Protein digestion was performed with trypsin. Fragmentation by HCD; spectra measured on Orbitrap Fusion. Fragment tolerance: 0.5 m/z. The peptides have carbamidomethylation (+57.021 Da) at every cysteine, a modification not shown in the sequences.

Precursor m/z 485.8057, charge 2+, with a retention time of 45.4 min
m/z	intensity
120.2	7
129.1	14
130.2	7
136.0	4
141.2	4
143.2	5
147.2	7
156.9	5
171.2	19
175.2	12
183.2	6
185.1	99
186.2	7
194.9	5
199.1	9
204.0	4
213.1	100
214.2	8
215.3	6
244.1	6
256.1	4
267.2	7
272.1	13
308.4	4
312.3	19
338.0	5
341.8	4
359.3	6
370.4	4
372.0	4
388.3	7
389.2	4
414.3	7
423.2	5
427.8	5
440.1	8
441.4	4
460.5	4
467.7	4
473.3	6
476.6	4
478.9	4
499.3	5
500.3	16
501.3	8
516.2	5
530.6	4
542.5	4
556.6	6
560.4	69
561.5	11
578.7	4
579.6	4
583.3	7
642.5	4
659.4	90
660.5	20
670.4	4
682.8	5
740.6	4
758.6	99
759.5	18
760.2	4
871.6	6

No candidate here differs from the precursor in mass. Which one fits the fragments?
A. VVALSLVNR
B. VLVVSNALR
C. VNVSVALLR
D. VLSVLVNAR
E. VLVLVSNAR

Choose B, VLVVSNALR.

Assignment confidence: confident
Peak labels:
y1 +R: 175.2
y3 +AL: 359.3
y4 +N: 473.3
y5 +S: 560.4
y6 +V: 659.4
y7 +V: 758.6
y8 +L: 871.6
b2 +VL: 213.1
b3 +V: 312.3
y6-17: 642.5
a2: 185.1
y5 M+1: 561.5
y6 M+1: 660.5
y7 M+1: 759.5